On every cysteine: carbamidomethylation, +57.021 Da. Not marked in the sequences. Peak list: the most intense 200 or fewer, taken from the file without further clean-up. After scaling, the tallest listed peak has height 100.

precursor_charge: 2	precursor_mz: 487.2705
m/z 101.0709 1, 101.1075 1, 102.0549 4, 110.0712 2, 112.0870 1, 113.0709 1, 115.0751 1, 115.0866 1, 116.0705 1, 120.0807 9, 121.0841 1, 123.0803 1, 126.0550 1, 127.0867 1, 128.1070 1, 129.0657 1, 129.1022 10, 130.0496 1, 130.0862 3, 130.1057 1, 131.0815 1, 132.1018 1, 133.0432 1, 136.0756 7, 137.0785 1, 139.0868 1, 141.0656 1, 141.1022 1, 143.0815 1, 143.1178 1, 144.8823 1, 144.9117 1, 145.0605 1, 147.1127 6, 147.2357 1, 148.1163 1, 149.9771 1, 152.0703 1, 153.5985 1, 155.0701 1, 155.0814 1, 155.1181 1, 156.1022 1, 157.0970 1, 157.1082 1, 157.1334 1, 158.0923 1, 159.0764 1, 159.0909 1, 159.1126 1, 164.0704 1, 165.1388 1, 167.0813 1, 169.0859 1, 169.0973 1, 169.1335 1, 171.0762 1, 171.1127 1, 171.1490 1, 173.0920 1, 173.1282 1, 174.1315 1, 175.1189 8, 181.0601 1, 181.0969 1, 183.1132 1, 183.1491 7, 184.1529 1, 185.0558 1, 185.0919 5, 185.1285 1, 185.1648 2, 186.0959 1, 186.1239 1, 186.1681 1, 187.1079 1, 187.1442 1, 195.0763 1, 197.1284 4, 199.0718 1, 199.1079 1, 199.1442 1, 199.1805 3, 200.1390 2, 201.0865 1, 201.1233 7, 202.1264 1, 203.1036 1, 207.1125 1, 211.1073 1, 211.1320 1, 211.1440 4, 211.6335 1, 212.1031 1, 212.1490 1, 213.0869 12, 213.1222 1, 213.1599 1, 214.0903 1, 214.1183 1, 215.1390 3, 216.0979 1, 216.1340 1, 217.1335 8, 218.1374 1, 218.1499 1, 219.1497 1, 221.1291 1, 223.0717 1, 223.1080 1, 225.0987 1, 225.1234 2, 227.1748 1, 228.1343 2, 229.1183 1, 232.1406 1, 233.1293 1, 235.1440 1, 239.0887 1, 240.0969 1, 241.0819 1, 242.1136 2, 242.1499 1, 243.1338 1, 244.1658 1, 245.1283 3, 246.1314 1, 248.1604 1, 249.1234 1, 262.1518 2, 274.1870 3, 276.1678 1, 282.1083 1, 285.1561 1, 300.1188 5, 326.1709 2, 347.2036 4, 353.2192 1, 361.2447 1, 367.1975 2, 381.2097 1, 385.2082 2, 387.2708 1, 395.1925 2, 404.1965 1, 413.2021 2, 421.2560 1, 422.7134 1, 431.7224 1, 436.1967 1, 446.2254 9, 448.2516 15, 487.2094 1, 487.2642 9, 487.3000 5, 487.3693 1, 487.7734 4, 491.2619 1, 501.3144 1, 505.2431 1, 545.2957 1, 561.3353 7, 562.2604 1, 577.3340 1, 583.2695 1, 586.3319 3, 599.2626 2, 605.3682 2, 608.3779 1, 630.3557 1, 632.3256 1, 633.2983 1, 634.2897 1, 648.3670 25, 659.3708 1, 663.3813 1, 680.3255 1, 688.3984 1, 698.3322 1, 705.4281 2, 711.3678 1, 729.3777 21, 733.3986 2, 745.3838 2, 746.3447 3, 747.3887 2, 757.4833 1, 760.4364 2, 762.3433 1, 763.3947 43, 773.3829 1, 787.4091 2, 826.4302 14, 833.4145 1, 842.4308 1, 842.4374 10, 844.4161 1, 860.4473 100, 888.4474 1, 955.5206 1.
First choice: LPDSLTATR (0.99)
Mods: none | Precursor mass error: +2.5 ppm | Share of listed intensity explained: 55% | Cleavages seen: 8 of 8 | Neutral mass: 972.526 Da | Order not fixed by the main ion series: none
Peak annotations: 112.0870 -> imm R-NH3, 155.0814 -> internal TA-H2O, 157.1082 -> y1-H2O, 158.0923 -> y1-NH3, 173.0920 -> internal TA, 173.1282 -> internal SL-CO, 174.1315 -> internal SL-CO M+1, 175.1189 -> y1, 183.1132 -> internal SL-H2O, 183.1491 -> a2, 184.1529 -> a2 M+1, 185.0919 -> internal PD-CO, 186.0959 -> internal PD-CO M+1, 187.1442 -> internal LT-CO, 197.1284 -> internal LT-H2O, 201.1233 -> internal SL, 202.1264 -> internal SL M+1, 211.1440 -> b2, 212.1490 -> b2 M+1, 213.0869 -> internal PD, 214.0903 -> internal PD M+1, 215.1390 -> internal LT, 276.1678 -> y2, 282.1083 -> internal PDS-H2O, 300.1188 -> internal PDS, 326.1709 -> b3, 347.2036 -> y3, 385.2082 -> a4, 395.1925 -> b4-H2O, 413.2021 -> b4, 448.2516 -> y4, 561.3353 -> y5, 630.3557 -> y6-H2O, 648.3670 -> y6, 745.3838 -> y7-H2O, 763.3947 -> y7, 842.4374 -> y8-H2O, 860.4473 -> y8

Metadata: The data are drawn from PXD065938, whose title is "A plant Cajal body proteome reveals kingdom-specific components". Material from Nicotiana benthamiana was analysed. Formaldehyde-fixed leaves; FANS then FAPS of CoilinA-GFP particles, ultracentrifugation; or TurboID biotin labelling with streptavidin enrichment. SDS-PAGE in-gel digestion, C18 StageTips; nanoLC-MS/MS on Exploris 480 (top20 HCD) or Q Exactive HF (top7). Conditions of this sample: material: leaf nuclear fractions and isolated Cajal bodies; extract: fluorescence-activated sorted nuclei and particles, crosslink reversed; method: label-free, Orbitrap Exploris 480, top20 HCD; pooled peak list. For digestion, trypsin was used. These are deconvoluted peaks, so an ion of higher charge, the precursor included, can appear at its 1+ m/z.